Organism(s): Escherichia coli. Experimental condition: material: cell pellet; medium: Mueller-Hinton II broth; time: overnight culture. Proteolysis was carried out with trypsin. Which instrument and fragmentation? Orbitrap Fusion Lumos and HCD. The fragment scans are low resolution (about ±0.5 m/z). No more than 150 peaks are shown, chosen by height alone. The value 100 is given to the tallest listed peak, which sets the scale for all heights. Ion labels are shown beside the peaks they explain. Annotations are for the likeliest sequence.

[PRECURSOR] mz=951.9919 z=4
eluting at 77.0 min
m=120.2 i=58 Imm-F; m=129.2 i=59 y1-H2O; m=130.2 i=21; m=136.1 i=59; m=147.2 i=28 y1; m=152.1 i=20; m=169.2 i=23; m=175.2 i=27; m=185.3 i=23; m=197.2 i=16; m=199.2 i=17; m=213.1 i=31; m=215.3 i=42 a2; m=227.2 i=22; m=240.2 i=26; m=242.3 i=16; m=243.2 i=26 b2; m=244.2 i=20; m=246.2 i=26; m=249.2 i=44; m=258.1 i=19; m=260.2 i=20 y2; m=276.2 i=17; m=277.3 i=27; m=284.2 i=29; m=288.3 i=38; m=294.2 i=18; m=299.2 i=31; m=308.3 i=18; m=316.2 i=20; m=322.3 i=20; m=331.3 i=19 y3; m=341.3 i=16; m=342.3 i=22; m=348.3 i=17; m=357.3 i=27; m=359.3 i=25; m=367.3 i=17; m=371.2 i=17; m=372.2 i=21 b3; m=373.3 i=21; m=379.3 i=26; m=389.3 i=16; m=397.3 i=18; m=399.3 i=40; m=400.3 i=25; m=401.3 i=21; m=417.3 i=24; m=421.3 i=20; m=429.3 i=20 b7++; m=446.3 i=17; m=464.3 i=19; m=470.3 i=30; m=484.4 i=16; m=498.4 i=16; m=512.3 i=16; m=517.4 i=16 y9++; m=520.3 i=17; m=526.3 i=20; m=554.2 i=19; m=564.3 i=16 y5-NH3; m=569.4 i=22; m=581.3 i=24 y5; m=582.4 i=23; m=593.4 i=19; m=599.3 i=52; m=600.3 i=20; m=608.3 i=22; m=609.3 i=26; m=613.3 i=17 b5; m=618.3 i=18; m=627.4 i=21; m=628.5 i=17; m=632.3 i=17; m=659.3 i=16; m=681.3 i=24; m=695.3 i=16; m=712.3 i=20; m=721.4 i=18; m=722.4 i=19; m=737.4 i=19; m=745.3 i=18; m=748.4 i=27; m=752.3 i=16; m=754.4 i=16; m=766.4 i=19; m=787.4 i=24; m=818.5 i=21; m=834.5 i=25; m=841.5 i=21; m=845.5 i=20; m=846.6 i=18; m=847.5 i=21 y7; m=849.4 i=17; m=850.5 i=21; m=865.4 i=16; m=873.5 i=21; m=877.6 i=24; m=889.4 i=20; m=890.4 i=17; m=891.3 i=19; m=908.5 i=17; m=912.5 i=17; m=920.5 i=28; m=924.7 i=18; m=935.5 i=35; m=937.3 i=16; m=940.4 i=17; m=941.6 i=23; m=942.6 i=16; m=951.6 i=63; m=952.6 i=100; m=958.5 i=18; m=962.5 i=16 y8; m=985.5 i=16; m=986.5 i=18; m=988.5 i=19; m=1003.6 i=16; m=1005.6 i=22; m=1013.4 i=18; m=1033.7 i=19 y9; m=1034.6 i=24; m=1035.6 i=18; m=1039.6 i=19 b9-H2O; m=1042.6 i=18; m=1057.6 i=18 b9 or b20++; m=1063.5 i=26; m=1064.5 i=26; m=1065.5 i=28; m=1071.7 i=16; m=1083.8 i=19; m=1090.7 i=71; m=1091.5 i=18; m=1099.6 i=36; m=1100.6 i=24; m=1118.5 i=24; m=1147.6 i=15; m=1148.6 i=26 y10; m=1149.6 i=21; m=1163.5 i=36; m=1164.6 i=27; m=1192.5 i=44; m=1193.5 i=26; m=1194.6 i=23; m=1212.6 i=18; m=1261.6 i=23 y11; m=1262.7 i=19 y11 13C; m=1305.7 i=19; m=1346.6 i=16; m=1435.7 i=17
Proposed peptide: ELEKLEN(+0.98)SLGGIKDM(+15.99)GGLPDALFVIDADHEHIAIK
Match confidence: toss-up, 60%
Other contenders: ELEKLENSLGGIKDM(+15.99)GGLPDALFVIDADHEHIAIK picked at isotope +1 (long shot, 15%); anything else (long shot, 25%)
A deamidated peptide is hard to tell from a heavier isotope of the unmodified one.
Measured neutral mass: 3803.938 Da